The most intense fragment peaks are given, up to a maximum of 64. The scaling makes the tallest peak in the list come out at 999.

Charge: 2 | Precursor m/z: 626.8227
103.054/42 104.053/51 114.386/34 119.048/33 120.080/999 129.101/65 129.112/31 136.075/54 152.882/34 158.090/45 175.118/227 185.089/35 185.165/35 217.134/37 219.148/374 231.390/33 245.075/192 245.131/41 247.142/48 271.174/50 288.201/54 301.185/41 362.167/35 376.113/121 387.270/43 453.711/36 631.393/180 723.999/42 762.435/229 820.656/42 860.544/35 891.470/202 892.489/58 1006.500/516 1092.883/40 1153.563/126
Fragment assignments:
imm F	120.080
y8	1006.500
a2	219.148
y6	762.435
y1	175.118
y7	891.470
DE internal	245.075
y5	631.393
y9	1153.563
DEM internal	376.113
y2	288.201
imm M	104.053
y2-NH3	271.174
b2	247.142
y1-NH3	158.090
y3	387.270
ML internal	245.131
ML-CO internal	217.134
b3	362.167
imm R	129.112
Interpretation: VFDEMMLVLR, 0.99
Elemental formula: C56H93N13O15S2
Monoisotopic mass: 1251.6356 Da
Precursor mass error: -3.8 ppm
Matched intensity: 85%
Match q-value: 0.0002
Protein: PhoH-like protein (SCO2532, Q9L2L5)
Position in protein: 72-81
Taxon: Streptomyces coelicolor
Precursor neutral mass: 1251.631 Da

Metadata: organism=Streptomyces coelicolor A3(2). Protease: trypsin. Run on Q Exactive, fragmented with HCD.